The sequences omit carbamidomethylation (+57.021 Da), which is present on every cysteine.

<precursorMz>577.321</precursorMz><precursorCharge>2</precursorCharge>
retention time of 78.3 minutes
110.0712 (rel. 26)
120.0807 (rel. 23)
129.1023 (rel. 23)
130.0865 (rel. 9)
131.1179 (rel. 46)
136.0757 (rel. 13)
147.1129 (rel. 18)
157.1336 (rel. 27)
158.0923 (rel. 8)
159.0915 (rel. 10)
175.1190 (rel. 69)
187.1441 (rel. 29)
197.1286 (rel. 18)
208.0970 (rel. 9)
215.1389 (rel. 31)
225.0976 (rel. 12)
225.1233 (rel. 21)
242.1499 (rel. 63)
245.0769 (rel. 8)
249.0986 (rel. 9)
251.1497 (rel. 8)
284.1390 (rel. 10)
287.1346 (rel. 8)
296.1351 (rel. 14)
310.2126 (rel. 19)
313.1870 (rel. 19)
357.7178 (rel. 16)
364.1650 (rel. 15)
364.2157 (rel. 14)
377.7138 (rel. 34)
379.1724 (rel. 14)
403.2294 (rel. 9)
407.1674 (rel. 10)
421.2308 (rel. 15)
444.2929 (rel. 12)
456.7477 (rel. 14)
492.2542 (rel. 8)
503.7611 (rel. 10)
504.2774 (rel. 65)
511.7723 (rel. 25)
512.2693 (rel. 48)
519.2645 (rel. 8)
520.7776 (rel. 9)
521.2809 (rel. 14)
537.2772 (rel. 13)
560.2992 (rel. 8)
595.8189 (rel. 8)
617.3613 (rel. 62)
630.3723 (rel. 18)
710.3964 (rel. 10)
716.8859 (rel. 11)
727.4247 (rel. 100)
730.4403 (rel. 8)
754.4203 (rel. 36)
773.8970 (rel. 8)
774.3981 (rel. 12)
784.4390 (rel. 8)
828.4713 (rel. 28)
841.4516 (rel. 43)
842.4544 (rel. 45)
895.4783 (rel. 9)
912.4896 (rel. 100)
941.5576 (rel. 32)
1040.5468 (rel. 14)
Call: IQASHITVER (prob. 0.99)
Modifications: none | Chemical formula: C49H84N16O16 | Observed mass: 1152.627 Da | Order not shown by the fragments: V8-E9
Fragment matches: 175.1190 y1+, 403.2294 y3+, 504.2774 y4+, 617.3613 y5+, 754.4203 y6+, 377.7138 y6++, 841.4516 y7+, 421.2308 y7++, 912.4896 y8+, 456.7477 y8++, 1040.5468 y9+, 520.7776 y9++, 242.1499 b2+, 313.1870 b3+, 537.2772 b5+, 158.0923 y1-NH3+, 287.1346 y2-NH3+, 511.7723 y9-H2O++, 512.2693 y9-NH3++, 225.1233 b2-NH3+, 519.2645 b5-H2O+, 187.1441 int. IT-CO, 197.1286 int. IT-H2O, 215.1389 int. IT, 225.0976 int. SH, 251.1497 int. HI, 296.1351 int. ASH, 110.0712 immonium H, 842.4544 y7+ isotope

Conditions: Sample organism: Homo sapiens. Recorded for this sample: clinical group: histologically normal; time: adult; material: spinal cord; extract: SDS-PAGE gel protein fractionation; method: gel fractionation, LTQ Orbitrap Elite; fraction: 05. Fragmentation used: HCD.